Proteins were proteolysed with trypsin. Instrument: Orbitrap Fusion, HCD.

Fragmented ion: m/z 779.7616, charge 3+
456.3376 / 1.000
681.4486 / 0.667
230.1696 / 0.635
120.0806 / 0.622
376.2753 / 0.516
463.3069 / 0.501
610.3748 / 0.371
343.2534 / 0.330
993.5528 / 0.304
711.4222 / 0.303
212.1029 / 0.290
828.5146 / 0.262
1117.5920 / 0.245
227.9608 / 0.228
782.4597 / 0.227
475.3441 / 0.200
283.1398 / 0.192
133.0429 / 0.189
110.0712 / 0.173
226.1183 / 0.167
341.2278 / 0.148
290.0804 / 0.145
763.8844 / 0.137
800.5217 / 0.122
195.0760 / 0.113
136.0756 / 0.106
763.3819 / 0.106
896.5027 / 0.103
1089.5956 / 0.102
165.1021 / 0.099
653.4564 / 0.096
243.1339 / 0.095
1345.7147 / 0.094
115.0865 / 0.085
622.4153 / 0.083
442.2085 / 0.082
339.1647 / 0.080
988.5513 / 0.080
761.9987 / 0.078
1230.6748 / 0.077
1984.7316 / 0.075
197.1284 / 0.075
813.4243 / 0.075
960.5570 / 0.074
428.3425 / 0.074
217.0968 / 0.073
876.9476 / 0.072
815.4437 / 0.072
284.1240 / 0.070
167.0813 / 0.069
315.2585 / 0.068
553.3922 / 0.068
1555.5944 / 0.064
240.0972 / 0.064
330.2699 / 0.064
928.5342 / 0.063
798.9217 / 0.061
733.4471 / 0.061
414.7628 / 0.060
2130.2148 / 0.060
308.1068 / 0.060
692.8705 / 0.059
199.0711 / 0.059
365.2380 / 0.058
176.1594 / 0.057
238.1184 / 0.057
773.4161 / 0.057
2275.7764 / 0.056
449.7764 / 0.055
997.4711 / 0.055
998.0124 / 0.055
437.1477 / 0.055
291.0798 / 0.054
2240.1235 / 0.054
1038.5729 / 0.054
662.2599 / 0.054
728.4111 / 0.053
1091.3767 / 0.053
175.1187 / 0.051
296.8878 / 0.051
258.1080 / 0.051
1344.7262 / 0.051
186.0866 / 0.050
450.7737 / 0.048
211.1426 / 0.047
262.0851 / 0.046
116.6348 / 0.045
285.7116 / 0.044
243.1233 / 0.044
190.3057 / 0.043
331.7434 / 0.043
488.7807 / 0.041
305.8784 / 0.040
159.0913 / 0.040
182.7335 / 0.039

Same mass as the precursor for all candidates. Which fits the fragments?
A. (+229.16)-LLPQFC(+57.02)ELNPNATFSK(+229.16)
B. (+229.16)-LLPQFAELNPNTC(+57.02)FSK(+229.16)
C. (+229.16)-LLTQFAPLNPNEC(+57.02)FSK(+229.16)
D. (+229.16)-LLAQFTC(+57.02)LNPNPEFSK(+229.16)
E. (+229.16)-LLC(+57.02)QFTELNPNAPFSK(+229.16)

(+229.16)-LLPQFC(+57.02)ELNPNATFSK(+229.16), choice A.

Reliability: very high, 99%
Annotation:
* 376.2753 = y1 +K(+229.16)
* 463.3069 = y2 +S
* 610.3748 = y3 +F
* 711.4222 = y4 +T
* 782.4597 = y5 +A
* 896.5027 = y6 +N
* 993.5528 = y7 +P
* 998.0124 = y15++
* 343.2534 = b1 +(+229.16)-L
* 456.3376 = b2 +L
* 553.3922 = b3 +P
* 681.4486 = b4 +Q
* 828.5146 = b5 +F
* 988.5513 = b6 +C(+57.02)
* 1117.5920 = b7 +E
* 1230.6748 = b8 +L
* 1344.7262 = b9 +N
* 1089.5956 = y8-H2O
* 315.2585 = a1
* 428.3425 = a2
* 653.4564 = a4
* 800.5217 = a5
* 960.5570 = a6
* 186.0866 = int NA
* 211.1426 = int LP
* 212.1029 = int NP
* 226.1183 = int PQ
* 243.1339 = int EL
* 262.0851 = int C(+57.02)E-CO
* 283.1398 = int PNA
* 290.0804 = int C(+57.02)E
* 308.1068 = int FC(+57.02)
* 437.1477 = int FC(+57.02)E
* 662.2599 = int PQFC(+57.02)E
* 120.0806 = imm F
* 133.0429 = imm C(cam)
* 230.1696 = intact tag